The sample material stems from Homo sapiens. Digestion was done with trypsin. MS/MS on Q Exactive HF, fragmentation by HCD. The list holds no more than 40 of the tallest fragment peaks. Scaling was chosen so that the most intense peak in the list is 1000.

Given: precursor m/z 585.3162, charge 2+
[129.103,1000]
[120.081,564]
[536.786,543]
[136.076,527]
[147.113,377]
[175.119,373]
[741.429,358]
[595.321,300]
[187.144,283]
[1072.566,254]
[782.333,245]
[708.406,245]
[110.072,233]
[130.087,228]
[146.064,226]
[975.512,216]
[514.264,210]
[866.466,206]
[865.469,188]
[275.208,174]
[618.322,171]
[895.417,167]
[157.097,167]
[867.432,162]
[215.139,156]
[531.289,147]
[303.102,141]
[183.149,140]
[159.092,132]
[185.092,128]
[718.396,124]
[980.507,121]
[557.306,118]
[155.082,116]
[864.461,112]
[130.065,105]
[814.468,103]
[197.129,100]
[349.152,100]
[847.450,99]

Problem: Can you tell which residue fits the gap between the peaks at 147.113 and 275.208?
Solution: The gap comes to 128.095. The residue that fits is lysine (K), residue mass 128.095.

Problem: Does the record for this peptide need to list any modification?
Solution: No, nothing to report.

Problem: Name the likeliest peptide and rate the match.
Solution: PPGASENELKK [99%]

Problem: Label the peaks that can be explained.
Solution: y1 (147.11), y2 (275.21), y7 (847.45), y9 (975.51), y10 (1072.57), y10(2+) (536.79), b8 (782.33), b9 (895.42), y1-H2O (129.10), y1-NH3 (130.09)

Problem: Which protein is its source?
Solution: DnaJ homolog subfamily A member 2 (DNAJA2, O60884), residues 16 to 26.

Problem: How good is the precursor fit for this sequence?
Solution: That is an error of +7.7 ppm, since the calculated m/z is 585.3117.